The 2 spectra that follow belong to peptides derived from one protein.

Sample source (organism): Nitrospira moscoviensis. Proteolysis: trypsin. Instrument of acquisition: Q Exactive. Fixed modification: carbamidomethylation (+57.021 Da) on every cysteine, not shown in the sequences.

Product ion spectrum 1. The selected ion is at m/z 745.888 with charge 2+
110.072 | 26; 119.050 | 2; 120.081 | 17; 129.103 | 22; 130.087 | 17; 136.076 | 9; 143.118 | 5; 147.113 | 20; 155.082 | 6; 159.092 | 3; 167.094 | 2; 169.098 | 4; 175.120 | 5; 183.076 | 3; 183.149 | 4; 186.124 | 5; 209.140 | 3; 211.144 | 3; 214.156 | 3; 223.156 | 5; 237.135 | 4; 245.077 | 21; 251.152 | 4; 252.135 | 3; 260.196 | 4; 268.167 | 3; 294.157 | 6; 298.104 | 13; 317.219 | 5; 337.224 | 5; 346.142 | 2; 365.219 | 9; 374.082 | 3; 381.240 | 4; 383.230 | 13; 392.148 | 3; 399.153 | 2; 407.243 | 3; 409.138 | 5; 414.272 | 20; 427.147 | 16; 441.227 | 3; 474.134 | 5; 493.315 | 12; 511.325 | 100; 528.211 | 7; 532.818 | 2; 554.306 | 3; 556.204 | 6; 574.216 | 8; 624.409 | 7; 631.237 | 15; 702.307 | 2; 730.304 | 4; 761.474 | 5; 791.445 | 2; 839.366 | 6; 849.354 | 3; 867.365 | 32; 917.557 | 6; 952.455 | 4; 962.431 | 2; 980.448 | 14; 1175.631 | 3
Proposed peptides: {"[-17.0265]-QADEFGVHIPPGIK": 0.99}
Fragment assignments: y5 = 511.325 | b8 = 867.365 | Imm-H = 110.072 | y1-H2O = 129.103 | internal-DE = 245.077 | y1 = 147.113 | y4 = 414.272 | y1-NH3 = 130.087 | Imm-F = 120.081 | b4 = 427.147 | b6 = 631.237 | b9 = 980.448 | b3 = 298.104 | internal-IPPG = 365.219 | b5 = 574.216 | y6 = 624.409 | b5-H2O = 556.204 | a8 = 839.366 | internal-GVH = 294.157 | a2 = 155.082 | y9 = 917.557 | y3 = 317.219 | internal-HI-CO = 223.156 | y7 = 761.474 | b4-H2O = 409.138 | internal-HI = 251.152 | y2 = 260.196 | b7 = 730.304 | internal-IP-CO = 183.149 | a9 = 952.455 | internal-VH = 237.135 | y7++ = 381.240 | internal-GVHI = 407.243 | internal-FGVH = 441.227 | internal-VH-CO = 209.140 | internal-IP = 211.144 | b2 = 183.076 | internal-PGI = 268.167 | internal-PPG = 252.135 | b8-H2O = 849.354 | internal-DEF = 392.148 | a4 = 399.153 | y10++ = 532.818 | a7 = 702.307 | b9-H2O = 962.431

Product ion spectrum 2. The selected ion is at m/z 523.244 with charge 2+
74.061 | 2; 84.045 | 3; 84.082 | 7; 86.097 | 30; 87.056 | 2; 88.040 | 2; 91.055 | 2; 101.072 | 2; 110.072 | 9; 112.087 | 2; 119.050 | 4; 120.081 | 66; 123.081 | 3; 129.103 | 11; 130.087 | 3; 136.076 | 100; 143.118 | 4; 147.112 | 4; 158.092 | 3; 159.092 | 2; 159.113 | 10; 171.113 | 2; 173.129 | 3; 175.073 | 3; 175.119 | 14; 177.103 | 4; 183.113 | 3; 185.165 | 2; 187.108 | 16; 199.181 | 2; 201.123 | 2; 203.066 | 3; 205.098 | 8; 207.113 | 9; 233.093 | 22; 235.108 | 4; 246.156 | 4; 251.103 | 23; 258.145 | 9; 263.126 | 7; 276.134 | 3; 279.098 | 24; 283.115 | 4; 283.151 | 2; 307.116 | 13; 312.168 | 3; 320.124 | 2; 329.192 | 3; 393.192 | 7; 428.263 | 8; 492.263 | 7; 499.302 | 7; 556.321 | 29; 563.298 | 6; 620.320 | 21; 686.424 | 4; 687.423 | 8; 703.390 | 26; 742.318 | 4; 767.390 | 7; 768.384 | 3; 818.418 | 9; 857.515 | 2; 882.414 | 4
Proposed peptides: {"YDFGAVM[+15.9949]AR": 0.99}
Fragment assignments: Imm-Y = 136.076 | Imm-F = 120.081 | y6-CH4SO = 556.321 | y7-CH4SO = 703.390 | b2 = 279.098 | a2 = 251.103 | y6 = 620.320 | y1 = 175.119 | y8-CH4SO = 818.418 | y4-CH4SO = 428.263 | internal-FG = 205.098 | y7 = 767.390 | y5-CH4SO = 499.302 | y4 = 492.263 | y3 = 393.192 | y5 = 563.298 | y8 = 882.414 | internal-FG-CO = 177.103 | internal-AV-CO = 143.118 | y2 = 246.156 | internal-FGA = 276.134 | y3-CH4SO = 329.192 | y1-NH3 = 158.092 | internal-DFG = 320.124 | Imm-D = 88.040 | Imm-R-NH3 = 112.087 | internal-AV = 171.113

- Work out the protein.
  Putative Mercuric reductase (NITMOv2_1011, A0A0K2G917).

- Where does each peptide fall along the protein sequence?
  QADEFGVHIPPGIK (97-110), YDFGAVMAR (111-119).

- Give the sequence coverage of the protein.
  4%, that is 23 of 517 residues.